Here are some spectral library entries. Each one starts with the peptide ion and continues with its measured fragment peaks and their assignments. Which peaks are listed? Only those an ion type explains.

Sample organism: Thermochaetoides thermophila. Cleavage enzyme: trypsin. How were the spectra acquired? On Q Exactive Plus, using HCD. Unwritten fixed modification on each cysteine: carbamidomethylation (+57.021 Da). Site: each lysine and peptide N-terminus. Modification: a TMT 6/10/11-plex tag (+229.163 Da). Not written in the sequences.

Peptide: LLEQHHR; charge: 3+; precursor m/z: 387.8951
> 102.055 → 16 <imm. E>
> 110.071 → 93 <imm. H>
> 112.086 → 10 <imm. R-NH3>
> 158.092 → 13 <y_1-NH3>
> 175.118 → 80 <y_1>
> 225.121 → 7 <y_3++>
> 230.170 → 100 <tag ion>
> 275.125 → 6 <internal HH>
> 280.637 → 6 <y_4-NH3++>
> 295.152 → 8 <y_2-NH3>
> 312.177 → 43 <y_2>
> 315.258 → 20 <a_1>
> 343.253 → 65 <b_1>
> 449.236 → 23 <y_3>
> 456.337 → 37 <b_2>
> 557.383 → 9 <a_3>
> 560.263 → 10 <y_4-NH3>
> 577.294 → 9 <y_4>
> 585.379 → 41 <b_3>
> 685.442 → 7 <a_4>
> 713.438 → 18 <b_4>
> 819.422 → 6 <y_6>
Est. probability: 0.99